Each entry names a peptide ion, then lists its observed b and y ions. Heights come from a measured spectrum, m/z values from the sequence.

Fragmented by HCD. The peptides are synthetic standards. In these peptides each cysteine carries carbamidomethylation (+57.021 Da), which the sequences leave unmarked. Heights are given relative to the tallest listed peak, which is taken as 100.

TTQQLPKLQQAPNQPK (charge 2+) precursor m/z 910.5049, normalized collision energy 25
244.17	21	y2
331.16	2	b3
459.22	24	b4
572.30	30	b5
583.32	26	y5
624.86	13	y11^2
654.36	4	y6
681.40	4	y12^2
745.43	5	y13^2
782.42	4	y7
788.93	5	b14^2
809.46	21	y14^2
1023.56	9	y9
1038.59	4	b9
1166.65	4	b10
1237.69	18	b11
1248.71	100	y11
1361.79	13	y12
1576.84	16	b14

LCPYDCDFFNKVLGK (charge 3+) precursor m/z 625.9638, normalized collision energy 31
147.11	5	y1
204.13	22	y2
274.12	39	b2
317.22	20	y3
416.29	7	y4
476.78	3	y8^2
544.38	4	y5
614.31	5	y10^2
658.42	7	y6
671.83	11	y11^2
753.36	17	y12^2
801.88	100	y13^2
805.49	7	y7
881.90	3	y14^2
952.56	7	y8
1067.59	5	y9
1227.62	5	y10
1342.65	11	y11
1505.71	3	y12

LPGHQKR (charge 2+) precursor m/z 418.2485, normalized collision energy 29
175.12	6	y1
211.14	3	b2
284.67	14	y4^2
303.21	2	y2
313.18	11	y5^2
361.71	100	y6^2
431.27	6	y3
568.33	6	y4
625.35	21	y5
722.41	13	y6

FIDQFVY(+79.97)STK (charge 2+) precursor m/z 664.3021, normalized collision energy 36
147.11	13	y1
248.16	13	y2
261.16	31	b2
335.19	34	y3
339.15	1	y5^2
376.19	16	b3
504.25	5	b4
578.22	100	y4
677.29	60	y5
824.36	60	y6
952.42	3	y7
1067.44	58	y8
1180.53	4	y9

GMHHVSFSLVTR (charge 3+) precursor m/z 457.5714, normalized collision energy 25
175.12	9	y1
188.12	2	y3^2
189.07	2	b2
232.10	2	b4^2
244.66	6	y4^2
276.17	32	y2
281.63	9	b5^2
288.18	4	y5^2
325.15	37	b6^2
326.13	7	b3
361.71	4	y6^2
375.24	100	y3
398.68	19	b7^2
442.20	25	b8^2
463.19	27	b4
488.32	58	y4
498.74	7	b9^2
523.29	7	y9^2
562.26	16	b5
575.35	92	y5
591.82	21	y10^2
649.29	22	b6
722.42	33	y6
796.36	7	b7
809.45	19	y7
883.39	11	b8
908.52	4	y8
996.47	2	b9

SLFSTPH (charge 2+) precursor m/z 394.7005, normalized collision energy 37
156.08	65	y1
201.12	16	b2
253.13	100	y2
354.18	5	y3
441.21	10	y4
588.28	7	y5

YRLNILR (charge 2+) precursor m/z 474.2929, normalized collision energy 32
175.12	100	y1
288.20	12	y2
320.17	15	b2
330.70	3	b5^2
392.76	11	y6^2
401.29	7	y3
433.26	3	b3
515.33	26	y4
547.30	31	b4
628.41	86	y5
660.38	65	b5
773.47	49	b6

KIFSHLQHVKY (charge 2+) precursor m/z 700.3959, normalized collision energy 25
182.08	2	y1
242.19	5	b2
310.18	44	y2
389.25	5	b3
409.24	9	y3
462.76	2	y7^2
476.29	2	b4
496.28	12	b8^2
506.27	2	y8^2
545.81	38	b9^2
546.30	25	y4
579.81	21	y9^2
609.86	100	b10^2
613.35	7	b5
636.35	16	y10^2
674.36	7	y5
726.43	8	b6
787.45	7	y6
854.49	8	b7
924.51	6	y7
991.55	16	b8
1011.54	10	y8
1090.62	37	b9
1158.61	20	y9
1271.69	3	y10

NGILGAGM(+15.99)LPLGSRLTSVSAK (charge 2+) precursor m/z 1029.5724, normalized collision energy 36
147.11	21	y1
172.07	62	b2
285.16	82	b3
305.18	26	y3
398.24	10	b4
404.25	12	y4
491.28	8	y5
608.36	12	y12^2
730.36	10	b8
887.50	10	y18^2
1005.57	12	y10
1215.71	100	y12
1328.79	22	y13
1660.91	15	y17

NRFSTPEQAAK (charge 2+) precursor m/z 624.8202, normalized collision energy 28
147.11	67	y1
218.15	83	y2
289.19	50	y3
416.70	17	b7^2
417.25	33	y4
480.73	67	b8^2
516.25	83	b9^2
606.30	100	b5
643.34	50	y6
832.39	100	b7
960.45	67	b8
978.49	33	y9
1031.49	83	b9
1102.53	100	b10

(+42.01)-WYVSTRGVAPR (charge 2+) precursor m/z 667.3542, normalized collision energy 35
175.12	57	y1
272.17	35	y2
328.20	6	y6^2
343.21	23	y3
378.73	10	y7^2
392.16	100	b2
422.24	9	y8^2
442.28	6	y4
471.78	10	y9^2
491.23	14	b3
499.30	41	y5
553.31	19	y10^2
578.26	3	b4
655.40	1	y6
756.45	2	y7
835.41	9	b6
843.48	6	y8
892.43	5	b7
942.55	4	y9
991.50	11	b8
1062.54	27	b9
1105.61	2	y10
1159.59	8	b10

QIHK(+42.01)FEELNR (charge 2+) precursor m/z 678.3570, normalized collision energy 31
175.12	10	y1
242.15	4	b2
289.16	4	y2
379.21	25	b3
402.25	12	y3
489.26	2	y7^2
531.29	18	y4
549.31	2	b4
557.79	100	y8^2
614.33	4	y9^2
660.33	33	y5
696.38	1	b5
807.40	76	y6
954.47	1	b7
977.51	64	y7
1114.56	57	y8
1181.59	1	b9